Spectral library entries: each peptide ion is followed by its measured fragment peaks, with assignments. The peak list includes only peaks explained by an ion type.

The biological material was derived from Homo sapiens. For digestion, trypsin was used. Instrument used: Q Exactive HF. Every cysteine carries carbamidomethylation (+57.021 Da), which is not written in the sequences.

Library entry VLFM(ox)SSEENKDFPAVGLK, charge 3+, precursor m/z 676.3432
120.08 987 F immonium
129.10 658 y(1)-H2O
147.11 459 y(1)
185.16 999 a(2)
213.16 473 b(2)
233.16 146 internal-LF-CO
260.20 88 y(2)
261.16 89 internal-LF
295.11 102 internal-FM(ox)
317.22 278 y(3)
360.23 95 b(3)
584.38 319 y(6)
731.45 113 y(7)
751.87 105 y(14)-H2O++
846.47 304 y(8)
1088.60 210 y(10)
1217.64 98 y(11)
1520.76 446 y(14)
1667.79 227 y(15)
1814.86 272 y(16)
Certainty: 99%

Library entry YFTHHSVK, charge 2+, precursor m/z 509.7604
110.07 162 H immonium
120.08 280 F immonium
129.10 288 y(1)-H2O
136.08 999 Y immonium
147.11 264 y(1)
225.10 71 internal-HS
239.11 62 internal-TH
246.18 35 y(2)
249.12 17 internal-FT
275.13 72 b(4)++
283.14 480 a(2)
304.17 40 y(5)++
311.14 85 b(2)
324.17 42 internal-HSV
333.21 67 y(3)
345.69 21 y(6)-H2O++
354.69 94 y(6)++
376.17 94 internal-THH
387.17 28 b(6)++
419.22 37 y(7)-H2O++
428.23 123 y(7)++
461.23 21 internal-HHSV
463.20 39 internal-THHS
470.27 228 y(4)
500.75 40 precursor-H2O++
521.25 32 a(4)
523.24 22 internal-FTHH
549.24 26 b(4)
607.33 109 y(5)
658.31 30 a(5)
686.31 27 b(5)
708.38 318 y(6)
755.33 42 b(6)-H2O
773.34 66 b(6)
837.44 34 y(7)-H2O
854.39 34 b(7)-H2O
855.45 141 y(7)
872.41 20 b(7)
Certainty: 99%